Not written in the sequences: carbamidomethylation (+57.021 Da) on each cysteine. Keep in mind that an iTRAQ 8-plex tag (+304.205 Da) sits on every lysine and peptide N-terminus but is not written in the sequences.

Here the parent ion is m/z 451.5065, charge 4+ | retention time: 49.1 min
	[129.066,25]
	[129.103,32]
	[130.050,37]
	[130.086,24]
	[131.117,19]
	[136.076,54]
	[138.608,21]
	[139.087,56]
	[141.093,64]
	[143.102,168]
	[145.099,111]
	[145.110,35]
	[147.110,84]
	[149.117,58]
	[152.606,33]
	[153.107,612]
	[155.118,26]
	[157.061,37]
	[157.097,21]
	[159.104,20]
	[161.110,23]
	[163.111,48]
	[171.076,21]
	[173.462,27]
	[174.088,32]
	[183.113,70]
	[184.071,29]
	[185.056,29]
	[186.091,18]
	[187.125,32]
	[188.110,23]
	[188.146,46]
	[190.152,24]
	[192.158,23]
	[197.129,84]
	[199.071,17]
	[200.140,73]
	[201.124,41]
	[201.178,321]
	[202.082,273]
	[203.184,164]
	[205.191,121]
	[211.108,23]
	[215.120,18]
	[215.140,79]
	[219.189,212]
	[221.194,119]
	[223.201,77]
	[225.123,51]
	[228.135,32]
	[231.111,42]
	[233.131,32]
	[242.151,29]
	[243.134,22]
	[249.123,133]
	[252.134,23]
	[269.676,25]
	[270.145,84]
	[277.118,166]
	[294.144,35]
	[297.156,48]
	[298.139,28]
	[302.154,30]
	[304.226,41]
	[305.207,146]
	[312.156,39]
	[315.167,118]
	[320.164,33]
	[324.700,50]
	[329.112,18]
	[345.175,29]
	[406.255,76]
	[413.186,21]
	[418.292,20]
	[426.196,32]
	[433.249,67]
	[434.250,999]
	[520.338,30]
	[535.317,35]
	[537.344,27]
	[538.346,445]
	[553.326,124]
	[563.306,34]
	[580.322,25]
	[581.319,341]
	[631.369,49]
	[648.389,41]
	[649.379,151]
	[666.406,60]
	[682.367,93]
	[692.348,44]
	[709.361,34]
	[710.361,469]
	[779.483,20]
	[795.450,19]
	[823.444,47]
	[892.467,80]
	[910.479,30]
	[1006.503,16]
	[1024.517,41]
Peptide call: EFEISNLQSK, probability 0.50 / EFELSNLQSK, probability 0.50
Mass alone cannot separate the I and L versions.
Measured neutral mass: 1801.997 Da
Ion assignments (best match): 269.676 is y2^2; 297.156 is int(ISN-H2O); 315.167 is int(ISN); 324.700 is y3-H2O^2; 406.255 is a1; 434.250 is b1; 520.338 is y2-H2O; 538.346 is y2; 553.326 is a2; 563.306 is b2-H2O; 581.319 is b2; 648.389 is y3-H2O; 649.379 is y3-NH3; 666.406 is y3; 682.367 is a3; 692.348 is b3-H2O; 710.361 is b3; 779.483 is y4; 795.450 is a4; 823.444 is b4; 892.467 is b5-H2O; 910.479 is b5; 1006.503 is b6-H2O; 1024.517 is b6

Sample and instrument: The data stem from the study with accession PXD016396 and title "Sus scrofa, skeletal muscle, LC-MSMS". organism=Sus scrofa domesticus. Experimental condition: run type: fraction series; strain: Duroc x Landrace x Large White crossbred; material: longissimus dorsi skeletal muscle; multiplexed diets: control (1.31% lysine), lysine deficiency (0.83% lysine), lysine rescue, pooled reference; fraction: 12. The peptides come from proteins digested with trypsin. Note that the data were acquired on Orbitrap Fusion with HCD fragmentation.